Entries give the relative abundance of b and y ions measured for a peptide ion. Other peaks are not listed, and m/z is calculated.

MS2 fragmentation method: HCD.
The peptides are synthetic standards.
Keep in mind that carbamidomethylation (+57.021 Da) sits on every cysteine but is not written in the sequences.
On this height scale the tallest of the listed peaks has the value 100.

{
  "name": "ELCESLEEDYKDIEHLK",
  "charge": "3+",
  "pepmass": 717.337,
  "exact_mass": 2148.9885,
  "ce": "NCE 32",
  "peakList": [[147.113, 20, "y1"], [243.134, 36, "b2"], [260.197, 31, "y2"], [397.256, 36, "y3"], [403.165, 10, "b3"], [441.756, 4, "y7^2"], [523.287, 31, "y8^2"], [526.298, 18, "y4"], [580.801, 8, "y9^2"], [619.239, 6, "b5"], [639.382, 26, "y5"], [645.322, 25, "y10^2"], [709.844, 46, "y11^2"], [754.409, 41, "y6"], [766.386, 39, "y12^2"], [809.902, 100, "y13^2"], [874.423, 54, "y14^2"], [882.504, 20, "y7"], [954.438, 57, "y15^2"], [1010.980, 2, "y16^2"], [1045.568, 26, "y8"], [1160.595, 19, "y9"], [1289.637, 18, "y10"], [1418.680, 17, "y11"], [1511.621, 4, "b12"], [1531.764, 2, "y12"], [1618.796, 3, "y13"]]
}

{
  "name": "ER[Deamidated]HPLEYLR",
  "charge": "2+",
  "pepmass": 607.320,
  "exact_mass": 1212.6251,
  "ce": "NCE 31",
  "peakList": [[175.119, 6, "y1"], [287.135, 3, "b2"], [288.203, 1, "y2"], [395.727, 8, "y6^2"], [424.194, 11, "b3"], [451.266, 6, "y3"], [464.256, 53, "y7^2"], [542.799, 3, "y8^2"], [580.309, 6, "y4"], [693.393, 8, "y5"], [790.446, 100, "y6"], [927.505, 30, "y7"]]
}

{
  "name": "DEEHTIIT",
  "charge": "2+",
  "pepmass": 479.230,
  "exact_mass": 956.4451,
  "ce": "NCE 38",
  "peakList": [[120.066, 100, "y1"], [233.150, 14, "y2"], [245.077, 10, "b2"], [306.617, 3, "b5^2"], [374.119, 2, "b3"], [511.178, 35, "b4"], [612.226, 70, "b5"], [725.310, 12, "b6"], [838.394, 1, "b7"]]
}

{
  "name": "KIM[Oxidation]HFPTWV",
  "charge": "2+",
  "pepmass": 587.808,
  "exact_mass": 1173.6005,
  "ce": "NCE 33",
  "peakList": [[118.086, 17, "y1"], [242.186, 4, "b2"], [304.166, 70, "y2"], [337.178, 11, "b5^2"], [385.705, 23, "b6^2"], [389.222, 4, "b3"], [405.213, 5, "y3"], [436.228, 26, "b7^2"], [502.266, 24, "y4"], [526.281, 35, "b4"], [529.268, 16, "b8^2"], [649.334, 9, "y5"], [673.349, 100, "b5"], [786.393, 8, "y6"], [871.449, 55, "b7"], [1057.529, 4, "b8"]]
}

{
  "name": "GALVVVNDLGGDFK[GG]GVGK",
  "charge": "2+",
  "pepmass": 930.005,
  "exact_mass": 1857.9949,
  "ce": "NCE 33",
  "peakList": [[147.113, 5, "y1"], [204.134, 22, "y2"], [242.150, 100, "b3"], [303.203, 4, "y3"], [341.218, 81, "b4"], [360.224, 23, "y4"], [440.287, 48, "b5"], [539.355, 7, "b6"], [602.362, 22, "y5"], [710.365, 4, "y13^2"], [749.430, 29, "y6"], [864.457, 8, "y7"], [921.479, 21, "y8"], [978.500, 56, "y9"], [1091.584, 32, "y10"], [1206.611, 26, "y11"], [1320.654, 55, "y12"], [1419.723, 49, "y13"], [1518.791, 27, "y14"]]
}